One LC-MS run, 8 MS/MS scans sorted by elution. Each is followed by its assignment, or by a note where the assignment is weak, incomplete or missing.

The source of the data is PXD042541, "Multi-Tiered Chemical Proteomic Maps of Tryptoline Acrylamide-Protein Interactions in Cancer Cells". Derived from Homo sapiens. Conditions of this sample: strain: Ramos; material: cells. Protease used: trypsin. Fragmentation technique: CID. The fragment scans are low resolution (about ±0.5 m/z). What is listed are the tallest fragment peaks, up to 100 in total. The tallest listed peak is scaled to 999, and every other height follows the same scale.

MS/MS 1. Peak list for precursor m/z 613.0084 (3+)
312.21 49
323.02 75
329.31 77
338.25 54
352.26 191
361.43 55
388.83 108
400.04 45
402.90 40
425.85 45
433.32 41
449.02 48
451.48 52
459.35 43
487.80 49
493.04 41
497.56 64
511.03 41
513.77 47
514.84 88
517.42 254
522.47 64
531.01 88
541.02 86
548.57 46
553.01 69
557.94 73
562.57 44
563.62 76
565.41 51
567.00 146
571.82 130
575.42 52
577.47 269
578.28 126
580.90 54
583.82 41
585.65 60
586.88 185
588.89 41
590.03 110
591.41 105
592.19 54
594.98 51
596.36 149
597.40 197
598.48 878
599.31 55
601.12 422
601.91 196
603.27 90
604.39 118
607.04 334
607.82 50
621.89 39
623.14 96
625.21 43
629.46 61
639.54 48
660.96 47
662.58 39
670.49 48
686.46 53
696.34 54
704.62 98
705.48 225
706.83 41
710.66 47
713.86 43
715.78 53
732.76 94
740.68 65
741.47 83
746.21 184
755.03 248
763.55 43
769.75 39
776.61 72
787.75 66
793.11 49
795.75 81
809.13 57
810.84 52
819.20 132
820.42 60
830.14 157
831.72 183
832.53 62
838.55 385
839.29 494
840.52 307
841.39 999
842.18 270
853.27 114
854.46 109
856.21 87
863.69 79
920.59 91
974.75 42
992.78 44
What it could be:
1. [TMTpro]-RLETLGSASTSTPGR [0.99]
Backbone bonds with an ion: 6 of 14
Protein match: Sororin (CDCA5, Q96FF9)
Protein's organism: Homo sapiens
Peptide ends: one end was not made by the enzyme
Peak assignments: {"329.31": "y3", "352.26": "b3 2+", "388.83": "y8 2+", "433.32": "a1", "517.42": "y11 2+ or y5", "567.00": "b8 2+", "607.04": "precursor-H2O 3+", "704.62": "b11 2+", "705.48": "y7", "755.03": "b12 2+", "920.59": "y10"}

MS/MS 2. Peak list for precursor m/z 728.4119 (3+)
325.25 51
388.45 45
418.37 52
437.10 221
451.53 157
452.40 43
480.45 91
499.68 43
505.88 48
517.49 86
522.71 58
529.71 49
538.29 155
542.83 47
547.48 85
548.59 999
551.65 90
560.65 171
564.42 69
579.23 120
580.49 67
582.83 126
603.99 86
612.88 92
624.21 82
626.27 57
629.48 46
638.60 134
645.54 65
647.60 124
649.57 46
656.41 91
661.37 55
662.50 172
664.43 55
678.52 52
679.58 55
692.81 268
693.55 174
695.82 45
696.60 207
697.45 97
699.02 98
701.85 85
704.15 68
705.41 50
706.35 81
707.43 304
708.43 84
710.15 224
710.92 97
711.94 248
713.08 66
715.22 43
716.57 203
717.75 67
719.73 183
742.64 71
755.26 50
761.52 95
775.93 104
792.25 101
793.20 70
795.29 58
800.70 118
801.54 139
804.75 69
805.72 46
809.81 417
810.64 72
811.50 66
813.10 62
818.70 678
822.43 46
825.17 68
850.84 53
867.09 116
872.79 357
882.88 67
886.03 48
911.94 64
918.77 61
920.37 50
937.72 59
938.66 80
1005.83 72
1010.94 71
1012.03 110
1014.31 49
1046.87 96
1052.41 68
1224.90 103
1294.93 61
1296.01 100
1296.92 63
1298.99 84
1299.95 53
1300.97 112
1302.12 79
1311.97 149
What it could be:
1. SK[TMTpro]TDNSSLSSPLNPK[TMTpro] [0.99]
Backbone bonds with an ion: 9 of 14
Protein match: Tyrosine-protein kinase BAZ1B (BAZ1B, Q9UIG0)
Protein's organism: Homo sapiens
Peak assignments: {"437.10": "y5 2+", "451.53": "y1", "452.40": "y1 isotope", "480.45": "y6 2+", "548.59": "y2", "560.65": "b8-H2O 2+", "580.49": "y8 2+", "603.99": "b9-H2O 2+", "612.88": "b9 2+", "624.21": "y9 2+", "645.54": "y3-NH3", "647.60": "b10-H2O 2+", "656.41": "b10 2+", "662.50": "y3", "761.52": "b12 2+", "809.81": "b13-H2O 2+", "818.70": "b13 2+", "850.84": "b5", "867.09": "b14 2+", "872.79": "y5", "937.72": "b6", "1046.87": "y7", "1224.90": "b9", "1311.97": "b10"}

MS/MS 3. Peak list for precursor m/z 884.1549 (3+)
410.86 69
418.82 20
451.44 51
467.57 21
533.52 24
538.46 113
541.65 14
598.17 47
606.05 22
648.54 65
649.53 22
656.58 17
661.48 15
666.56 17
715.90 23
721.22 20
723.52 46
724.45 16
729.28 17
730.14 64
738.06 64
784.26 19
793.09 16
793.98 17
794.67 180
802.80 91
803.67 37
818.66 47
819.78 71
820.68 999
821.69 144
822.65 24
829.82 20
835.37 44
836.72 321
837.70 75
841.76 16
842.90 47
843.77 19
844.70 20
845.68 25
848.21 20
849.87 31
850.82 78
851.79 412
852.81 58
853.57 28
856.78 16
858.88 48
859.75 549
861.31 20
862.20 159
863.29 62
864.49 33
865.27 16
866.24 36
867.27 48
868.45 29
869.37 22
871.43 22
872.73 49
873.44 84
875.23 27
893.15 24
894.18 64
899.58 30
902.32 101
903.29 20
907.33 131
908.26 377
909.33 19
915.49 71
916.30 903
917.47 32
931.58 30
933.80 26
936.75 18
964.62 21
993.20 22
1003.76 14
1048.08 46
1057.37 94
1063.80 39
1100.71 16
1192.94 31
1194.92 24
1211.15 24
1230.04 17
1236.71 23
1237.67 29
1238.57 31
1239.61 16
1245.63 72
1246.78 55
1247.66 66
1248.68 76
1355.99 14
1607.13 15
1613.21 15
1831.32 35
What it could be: none found

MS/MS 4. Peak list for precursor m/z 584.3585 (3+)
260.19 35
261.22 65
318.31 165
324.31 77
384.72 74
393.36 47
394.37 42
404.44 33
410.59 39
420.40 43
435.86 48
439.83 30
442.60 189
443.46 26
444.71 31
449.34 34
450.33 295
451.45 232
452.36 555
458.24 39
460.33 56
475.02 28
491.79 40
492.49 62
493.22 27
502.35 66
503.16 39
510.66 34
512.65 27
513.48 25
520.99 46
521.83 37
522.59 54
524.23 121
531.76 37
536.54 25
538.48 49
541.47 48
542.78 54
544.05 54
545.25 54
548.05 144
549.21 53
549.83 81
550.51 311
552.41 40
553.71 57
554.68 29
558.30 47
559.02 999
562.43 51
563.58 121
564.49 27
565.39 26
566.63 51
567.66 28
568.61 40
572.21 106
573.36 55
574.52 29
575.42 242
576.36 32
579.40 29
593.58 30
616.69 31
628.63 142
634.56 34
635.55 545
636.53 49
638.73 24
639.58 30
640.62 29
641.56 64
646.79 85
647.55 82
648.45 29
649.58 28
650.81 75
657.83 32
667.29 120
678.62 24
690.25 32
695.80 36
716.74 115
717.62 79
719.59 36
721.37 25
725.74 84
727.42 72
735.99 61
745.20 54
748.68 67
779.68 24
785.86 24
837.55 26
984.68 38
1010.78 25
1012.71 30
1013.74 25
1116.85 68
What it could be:
1. K[TMTpro]DDINLLPSK[TMTpro] [0.25]
Peak assignments: {"318.31": "y3 2+", "538.48": "y2", "549.83": "b7-H2O 2+", "559.02": "b7 2+", "635.55": "y3", "636.53": "y3 isotope", "748.68": "y4", "1116.85": "b7"}

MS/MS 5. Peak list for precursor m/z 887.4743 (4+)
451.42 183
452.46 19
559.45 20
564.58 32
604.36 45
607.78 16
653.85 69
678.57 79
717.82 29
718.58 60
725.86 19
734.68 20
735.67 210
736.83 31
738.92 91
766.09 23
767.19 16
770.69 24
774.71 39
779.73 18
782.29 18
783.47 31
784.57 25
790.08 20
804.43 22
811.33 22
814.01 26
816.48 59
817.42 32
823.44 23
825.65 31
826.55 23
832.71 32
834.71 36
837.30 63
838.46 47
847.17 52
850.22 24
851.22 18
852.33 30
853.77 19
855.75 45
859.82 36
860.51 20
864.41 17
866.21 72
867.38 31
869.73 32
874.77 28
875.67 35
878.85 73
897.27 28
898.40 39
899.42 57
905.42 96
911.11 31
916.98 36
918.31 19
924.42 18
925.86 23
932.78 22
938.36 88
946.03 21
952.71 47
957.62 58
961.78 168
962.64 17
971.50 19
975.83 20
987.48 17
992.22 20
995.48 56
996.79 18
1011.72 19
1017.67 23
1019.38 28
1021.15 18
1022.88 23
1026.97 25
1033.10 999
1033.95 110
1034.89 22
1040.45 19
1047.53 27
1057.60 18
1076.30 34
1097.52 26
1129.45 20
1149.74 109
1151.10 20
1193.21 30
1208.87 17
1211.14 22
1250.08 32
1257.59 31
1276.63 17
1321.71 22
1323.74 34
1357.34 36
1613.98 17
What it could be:
1. [TMTpro]-QK[TMTpro]PMNVGLSETQN[Deamidated]GGM[Oxidation]SQEAVGNIK[TMTpro] [0.85]
2. [TMTpro]-QK[TMTpro]PMNVGLSETQ[Deamidated]NGGM[Oxidation]SQEAVGNIK[TMTpro] [0.10]
The fragments leave the site open.
Backbone bonds with an ion: 12 of 24
Protein match: ATP-dependent RNA helicase DDX18 (DDX18, Q9NVP1)
Protein's organism: Homo sapiens
Peak assignments, taking the likeliest candidate: {"451.42": "y1", "452.46": "y1 isotope", "564.58": "y2", "678.57": "y3", "735.67": "y4", "736.83": "y4 isotope", "738.92": "b8 2+", "834.71": "y5", "905.42": "y6", "961.78": "b12 2+", "1019.38": "b13 2+", "1033.10": "y24-H2O 3+ or b24 3+", "1076.30": "b15 2+", "1149.74": "b16 2+", "1193.21": "b17 2+", "1321.71": "b19 2+", "1357.34": "b20 2+"}

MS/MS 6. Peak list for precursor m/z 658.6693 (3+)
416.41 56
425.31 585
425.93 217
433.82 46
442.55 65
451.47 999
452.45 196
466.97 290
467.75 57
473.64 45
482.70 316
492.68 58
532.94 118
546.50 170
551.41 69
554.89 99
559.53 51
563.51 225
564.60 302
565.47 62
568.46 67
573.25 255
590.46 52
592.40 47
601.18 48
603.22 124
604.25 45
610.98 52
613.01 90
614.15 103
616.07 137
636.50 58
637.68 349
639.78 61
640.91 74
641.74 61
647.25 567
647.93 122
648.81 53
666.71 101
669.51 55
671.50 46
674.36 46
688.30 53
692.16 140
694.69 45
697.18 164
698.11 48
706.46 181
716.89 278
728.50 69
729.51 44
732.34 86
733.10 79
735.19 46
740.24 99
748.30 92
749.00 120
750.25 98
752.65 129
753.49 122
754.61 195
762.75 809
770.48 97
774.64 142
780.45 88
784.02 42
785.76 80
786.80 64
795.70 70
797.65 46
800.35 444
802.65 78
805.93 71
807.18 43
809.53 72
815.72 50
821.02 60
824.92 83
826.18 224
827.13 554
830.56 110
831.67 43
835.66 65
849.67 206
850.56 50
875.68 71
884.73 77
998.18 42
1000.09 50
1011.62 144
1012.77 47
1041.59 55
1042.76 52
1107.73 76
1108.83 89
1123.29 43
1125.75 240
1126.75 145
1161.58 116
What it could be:
1. EHIMQMLQNPDWK[TMTpro] [0.99]
Backbone bonds with an ion: 8 of 12
Protein match: Importin-5 (IPO5, O00410)
Protein's organism: Homo sapiens
Peak assignments: {"425.31": "y4 2+", "451.47": "y1", "452.45": "y1 isotope", "482.70": "y5 2+", "546.50": "y6 2+", "563.51": "b9 2+", "603.22": "y7 2+ or b10-H2O 2+", "616.07": "y12 3+", "637.68": "y2", "669.51": "b11 2+", "752.65": "y3", "762.75": "b12 2+", "770.48": "b6", "849.67": "y4", "850.56": "y4 isotope", "1011.62": "b8", "1012.77": "b8 isotope", "1125.75": "b9", "1126.75": "b9 isotope"}

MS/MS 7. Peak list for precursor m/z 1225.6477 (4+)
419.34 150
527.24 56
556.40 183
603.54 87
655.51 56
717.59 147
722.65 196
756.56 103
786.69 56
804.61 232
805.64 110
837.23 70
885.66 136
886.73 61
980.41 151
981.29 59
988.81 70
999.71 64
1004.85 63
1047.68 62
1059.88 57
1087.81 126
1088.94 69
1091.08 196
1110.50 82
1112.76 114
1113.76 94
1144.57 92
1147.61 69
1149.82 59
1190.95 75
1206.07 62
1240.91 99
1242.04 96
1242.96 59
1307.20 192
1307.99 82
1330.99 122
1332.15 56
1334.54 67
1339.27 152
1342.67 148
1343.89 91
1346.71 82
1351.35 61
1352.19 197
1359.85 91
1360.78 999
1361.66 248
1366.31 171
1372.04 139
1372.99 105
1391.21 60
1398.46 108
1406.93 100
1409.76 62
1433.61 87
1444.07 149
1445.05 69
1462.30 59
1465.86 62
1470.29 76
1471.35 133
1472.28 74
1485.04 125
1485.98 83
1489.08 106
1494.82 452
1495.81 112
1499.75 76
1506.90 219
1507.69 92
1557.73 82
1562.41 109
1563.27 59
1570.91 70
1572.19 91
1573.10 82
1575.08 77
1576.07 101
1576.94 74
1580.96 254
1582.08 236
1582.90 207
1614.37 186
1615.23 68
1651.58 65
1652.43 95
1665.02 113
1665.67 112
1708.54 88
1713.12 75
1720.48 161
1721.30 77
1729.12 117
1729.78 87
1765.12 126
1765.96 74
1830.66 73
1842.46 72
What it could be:
1. [TMTpro]-VAQNSPSVENIQTSQAEQAK[TMTpro]PLQ[Deamidated]EDILMQNIETVHPFR [0.55]
2. [TMTpro]-VAQNSPSVENIQTSQAEQ[Deamidated]AK[TMTpro]PLQEDILMQNIETVHPFR [0.25]
The fragments leave the site open.
Peak assignments, taking the likeliest candidate: {"419.34": "y3", "556.40": "y4", "603.54": "b3", "655.51": "y5", "717.59": "b4", "756.56": "y6", "804.61": "b5", "805.64": "b5 isotope", "885.66": "y7", "886.73": "y7 isotope", "988.81": "b7", "1087.81": "b8", "1088.94": "b8 isotope", "1110.50": "y26 3+", "1112.76": "y9", "1113.76": "y9 isotope", "1144.57": "b19 2+", "1240.91": "y10", "1242.04": "y10 isotope", "1351.35": "b20-H2O 2+", "1366.31": "y33 3+", "1406.93": "y21 2+", "1444.07": "b11", "1445.05": "b11 isotope", "1471.35": "y22 2+", "1485.04": "y12", "1485.98": "y12 isotope", "1494.82": "b35 3+", "1506.90": "y23 2+", "1570.91": "y24 2+", "1580.96": "y13-NH3", "1582.08": "y13-NH3 isotope", "1614.37": "y25 2+", "1665.02": "y26 2+", "1708.54": "b26 2+", "1713.12": "y14", "1729.12": "y27 2+", "1765.12": "b27 2+", "1830.66": "b28 2+", "1842.46": "y29 2+"}

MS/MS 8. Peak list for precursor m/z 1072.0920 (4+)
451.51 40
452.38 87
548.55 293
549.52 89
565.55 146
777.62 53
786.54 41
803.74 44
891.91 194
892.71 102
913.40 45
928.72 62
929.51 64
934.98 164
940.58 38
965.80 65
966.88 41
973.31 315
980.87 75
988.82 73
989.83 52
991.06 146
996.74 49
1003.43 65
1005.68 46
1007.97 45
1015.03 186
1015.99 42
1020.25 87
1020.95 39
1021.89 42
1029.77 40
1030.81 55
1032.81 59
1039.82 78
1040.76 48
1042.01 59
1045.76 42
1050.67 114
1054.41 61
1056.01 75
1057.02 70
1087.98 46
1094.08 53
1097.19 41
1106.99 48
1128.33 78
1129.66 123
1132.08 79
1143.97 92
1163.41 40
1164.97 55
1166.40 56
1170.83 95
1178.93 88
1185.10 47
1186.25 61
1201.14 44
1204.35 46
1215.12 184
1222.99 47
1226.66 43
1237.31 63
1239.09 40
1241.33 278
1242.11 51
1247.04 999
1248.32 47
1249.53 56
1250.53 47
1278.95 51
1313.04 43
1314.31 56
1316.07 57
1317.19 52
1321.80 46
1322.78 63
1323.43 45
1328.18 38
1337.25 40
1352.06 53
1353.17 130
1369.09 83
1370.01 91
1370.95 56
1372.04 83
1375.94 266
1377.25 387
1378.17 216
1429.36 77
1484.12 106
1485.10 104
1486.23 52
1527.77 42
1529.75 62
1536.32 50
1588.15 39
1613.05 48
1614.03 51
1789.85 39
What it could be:
1. [TMTpro]-FIPDDITFDDEPK[TMTpro]DVASEVNLTAYK[TMTpro]PK[TMTpro] isolated at M+1 [0.25]
2. [TMTpro]-FIPDDITFDDEPK[TMTpro]DVASEVN[Deamidated]LTAYK[TMTpro]PK[TMTpro] [0.15]
Either deamidation, or the instrument picked a heavier isotope.
Peak assignments, taking the likeliest candidate: {"451.51": "y1", "452.38": "b1", "548.55": "y2", "549.52": "y2 isotope", "565.55": "b2", "777.62": "b4", "891.91": "y16 3+", "934.98": "y17 3+", "973.31": "y18 3+", "980.87": "y3", "1015.03": "y13 2+", "1143.97": "y4", "1178.93": "b15 2+", "1215.12": "y5", "1316.07": "y6", "1317.19": "y6 isotope", "1372.04": "b19 2+", "1613.05": "b11", "1614.03": "b11 isotope"}